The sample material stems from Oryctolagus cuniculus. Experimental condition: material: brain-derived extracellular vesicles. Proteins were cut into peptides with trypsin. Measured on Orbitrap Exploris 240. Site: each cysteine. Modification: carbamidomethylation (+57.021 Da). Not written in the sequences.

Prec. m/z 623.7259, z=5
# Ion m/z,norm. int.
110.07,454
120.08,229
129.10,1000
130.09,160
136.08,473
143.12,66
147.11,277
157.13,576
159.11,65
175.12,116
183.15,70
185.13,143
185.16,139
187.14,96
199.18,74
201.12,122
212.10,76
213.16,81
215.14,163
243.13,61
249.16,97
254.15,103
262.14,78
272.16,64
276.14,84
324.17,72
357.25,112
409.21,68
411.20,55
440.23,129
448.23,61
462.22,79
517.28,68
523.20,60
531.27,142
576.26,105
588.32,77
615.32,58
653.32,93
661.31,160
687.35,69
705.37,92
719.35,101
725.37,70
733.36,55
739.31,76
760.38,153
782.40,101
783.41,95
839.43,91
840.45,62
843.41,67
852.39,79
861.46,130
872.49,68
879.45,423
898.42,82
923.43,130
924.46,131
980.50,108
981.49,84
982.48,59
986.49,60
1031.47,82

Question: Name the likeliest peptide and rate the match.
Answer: ALSDHHVYLEGTLLKPNM[+15.9949]VTPGHACPIK [99%]

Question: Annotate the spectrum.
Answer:
129.10: y1-H2O
157.13: a2
136.08: Y immonium
110.07: H immonium
879.45: y8
147.11: y1
215.14: int(TL)
661.31: b6
130.09: y1-NH3
760.38: b7
185.13: b2
923.43: b8
440.23: y8²⁺
201.12: int(LS)
357.25: y3
980.50: y9
254.15: b3-H2O
782.40: y7
719.35: y13²⁺
187.14: int(TL-CO)
783.41: y14²⁺
653.32: b12-H2O²⁺
462.22: b8²⁺
588.32: y5
212.10: int(PN)
725.37: y6
687.35: y13-CH4SO²⁺
517.28: y4
272.16: b3
243.13: int(LE)